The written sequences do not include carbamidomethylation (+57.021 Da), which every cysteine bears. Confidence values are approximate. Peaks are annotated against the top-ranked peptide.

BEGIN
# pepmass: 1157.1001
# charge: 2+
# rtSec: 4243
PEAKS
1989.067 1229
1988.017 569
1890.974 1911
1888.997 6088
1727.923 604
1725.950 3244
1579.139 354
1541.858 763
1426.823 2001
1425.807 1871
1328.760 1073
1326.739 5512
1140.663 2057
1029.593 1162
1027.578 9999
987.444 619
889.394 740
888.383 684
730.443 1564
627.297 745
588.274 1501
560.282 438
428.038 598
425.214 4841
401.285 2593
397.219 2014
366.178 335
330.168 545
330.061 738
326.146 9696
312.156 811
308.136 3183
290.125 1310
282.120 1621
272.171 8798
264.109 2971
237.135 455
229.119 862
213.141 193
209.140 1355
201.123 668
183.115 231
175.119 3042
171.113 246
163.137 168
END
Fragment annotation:
175.119  y1 +R
401.285  y3 +LI
730.443  y6 +TLD
1027.578  y9 +PAE
1140.663  y10 +L
1326.739  y11 +W
1425.807  y12 +V
1888.997  y16
1988.017  y17 +V
326.146  b3 +STH
425.214  b4 +V
588.274  b5 +Y
888.383  b8 +GQD
987.444  b9 +V
308.136  b3-H2O
627.297  b6-H2O
397.219  a4
560.282  a5
201.123  int. LD-CO
209.140  int. HV-CO
229.119  int. LD
237.135  int. HV
312.156  int. TLD-H2O
330.168  int. TLD
889.394  b8 M+1
1426.823  y12 M+1
First choice: STHVYGQDVWLPAETLDLIR
Reliability: 99%
Other possibilities: none close
Monoisotopic mass: 2312.1801 Da; Precursor error: +2.4 ppm; Matched intensity: 70%; Bond coverage: 10 of 19; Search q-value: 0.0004; Precursor neutral mass: 2312.186 Da; Residues whose order the peaks leave open: S1-H3, G6-D8, P12-E14, T15-D17

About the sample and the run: Enzyme used for proteolysis: trypsin.